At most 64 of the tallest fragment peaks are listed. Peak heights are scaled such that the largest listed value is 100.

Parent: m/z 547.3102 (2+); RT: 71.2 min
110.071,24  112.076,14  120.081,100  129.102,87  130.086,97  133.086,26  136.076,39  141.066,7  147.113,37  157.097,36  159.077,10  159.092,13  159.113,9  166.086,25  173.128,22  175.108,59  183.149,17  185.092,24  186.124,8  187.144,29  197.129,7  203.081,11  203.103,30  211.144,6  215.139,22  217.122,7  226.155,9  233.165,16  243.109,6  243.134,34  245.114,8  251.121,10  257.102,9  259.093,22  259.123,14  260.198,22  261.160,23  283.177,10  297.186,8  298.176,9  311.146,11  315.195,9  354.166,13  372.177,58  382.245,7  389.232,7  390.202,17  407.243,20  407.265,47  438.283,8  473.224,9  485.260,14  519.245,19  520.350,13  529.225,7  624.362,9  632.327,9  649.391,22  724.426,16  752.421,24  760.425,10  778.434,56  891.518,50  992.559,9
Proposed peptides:
#1 TTLEEIFLK (0.99)
Elemental formula: C51H84N10O16 | Error: -0.8 ppm | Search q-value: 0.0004 | Source protein: Phospholipid-transporting ATPase ABCA1 (ABCA1, O95477) | Measured neutral mass: 1092.606 Da | Order not shown by the fragments: none
Marked peaks: 120.081 (Imm-F), 129.102 (y1-H2O), 130.086 (y1-NH3), 147.113 (y1), 175.108 (a2), 185.092 (b2-H2O), 187.144 (int(TL-CO)), 197.129 (int(TL-H2O)), 203.103 (b2), 215.139 (int(TL)), 233.165 (int(IF-CO)), 243.134 (int(LE)), 259.093 (int(EE)), 260.198 (y2), 261.160 (int(IF)), 298.176 (b3-H2O), 354.166 (int(LEE-H2O)), 372.177 (int(LEE)), 390.202 (int(EIF)), 407.265 (y3), 473.224 (int(TLEE)), 485.260 (int(LEEI)), 519.245 (int(EEIF)), 520.350 (y4), 649.391 (y5), 760.425 (y6-H2O), 778.434 (y6), 891.518 (y7), 992.559 (y8)

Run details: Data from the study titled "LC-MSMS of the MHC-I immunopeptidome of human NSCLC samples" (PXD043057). Species: Homo sapiens. Recorded for this sample: material: lung tumor tissue; clinical group: non-small cell lung carcinoma; extract: MHC class I immunoprecipitation (W6/32), eluted peptides. No protease digestion was performed before the peptides were measured. The data come from orbitrap.